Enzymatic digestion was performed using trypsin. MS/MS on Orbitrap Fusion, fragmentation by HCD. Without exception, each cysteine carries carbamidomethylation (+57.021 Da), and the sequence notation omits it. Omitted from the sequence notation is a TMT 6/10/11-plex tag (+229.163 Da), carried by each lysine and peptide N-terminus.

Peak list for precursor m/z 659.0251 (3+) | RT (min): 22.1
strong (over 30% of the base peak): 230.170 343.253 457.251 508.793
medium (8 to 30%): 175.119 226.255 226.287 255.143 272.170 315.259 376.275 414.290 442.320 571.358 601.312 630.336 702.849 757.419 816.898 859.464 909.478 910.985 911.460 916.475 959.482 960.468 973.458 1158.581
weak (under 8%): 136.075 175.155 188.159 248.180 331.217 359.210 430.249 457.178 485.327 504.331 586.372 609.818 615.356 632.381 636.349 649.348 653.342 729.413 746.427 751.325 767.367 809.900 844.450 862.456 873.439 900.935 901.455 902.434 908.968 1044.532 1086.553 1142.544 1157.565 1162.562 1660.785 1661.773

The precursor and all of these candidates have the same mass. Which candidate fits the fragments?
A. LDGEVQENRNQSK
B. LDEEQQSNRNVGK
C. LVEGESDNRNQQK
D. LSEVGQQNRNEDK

C fits best. b and y ions that find a matching peak: 3 for A, 3 for B, 15 for C and 3 for D.

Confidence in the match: 99%
Ion assignments:
* 376.275 = y1
* 504.331 = y2
* 632.381 = y3
* 746.427 = y4
* 508.793 = y6^2
* 609.818 = y8^2
* 702.849 = y10^2
* 767.367 = y11^2
* 816.898 = y12^2
* 343.253 = b1
* 442.320 = b2
* 571.358 = b3
* 757.419 = b5
* 844.450 = b6
* 959.482 = b7
* 615.356 = y3-NH3
* 729.413 = y4-NH3
* 601.312 = y8-NH3^2
* 315.259 = a1
* 653.342 = prec-NH3^3
* 230.170 = intact tag